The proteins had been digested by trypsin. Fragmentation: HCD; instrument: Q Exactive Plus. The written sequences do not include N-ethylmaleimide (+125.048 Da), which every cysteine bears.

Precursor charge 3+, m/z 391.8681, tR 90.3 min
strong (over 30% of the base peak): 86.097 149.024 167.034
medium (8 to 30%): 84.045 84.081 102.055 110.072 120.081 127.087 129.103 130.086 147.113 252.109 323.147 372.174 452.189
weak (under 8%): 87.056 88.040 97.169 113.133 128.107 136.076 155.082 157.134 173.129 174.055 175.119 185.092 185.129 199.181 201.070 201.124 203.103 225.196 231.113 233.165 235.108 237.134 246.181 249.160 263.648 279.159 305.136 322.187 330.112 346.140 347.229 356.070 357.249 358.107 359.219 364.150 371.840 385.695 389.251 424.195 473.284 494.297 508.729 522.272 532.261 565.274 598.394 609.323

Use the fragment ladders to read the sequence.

Precursor (3+) at m/z 391.8681: neutral mass 1172.582 Da.

y series, C-terminal end first, starting from the mass of water plus a proton (19.018):
y1 147.113: +128.095 = K
y2 246.181: +99.068 = V
y3 347.229: +101.048 = T
y4 494.297: +147.068 = F
y5 609.323: +115.026 = D
Difference between MH+ and the last y ion: 564.27 = a gap, not read here

For the b series, read from the N-terminus and start from a proton (1.007):
b2 252.109: +251.102 = perhaps H + N (order unknown)
b3 323.147: +71.038 = A
b4 452.189: +129.042 = E
b5 565.274: +113.085 = L/I

Together the steps give [251.102]AELDFTVK, with each open stretch written as its mass. Leu and Ile weigh the same, so both are written L.

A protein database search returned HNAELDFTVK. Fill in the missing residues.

Gap 251.102 -> HN (251.102)
The peptide's calculated mass is 1172.583 Da.

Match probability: 99%
What each peak is: 84.05 -> immonium E-H2O, 84.08 -> immonium K-NH3, 86.10 -> immonium L/I, 87.06 -> immonium N, 88.04 -> immonium D, 102.06 -> immonium E, 110.07 -> immonium H, 120.08 -> immonium F, 129.10 -> y1-H2O+, 130.09 -> y1-NH3+, 147.11 -> y1+, 246.18 -> y2+, 252.11 -> b2+, 305.14 -> b3-H2O+, 323.15 -> b3+, 346.14 -> DFT-H2O internal, 347.23 -> y3+, 364.15 -> DFT internal, 424.20 -> a4+, 452.19 -> b4+, 494.30 -> y4+, 565.27 -> b5+, 609.32 -> y5+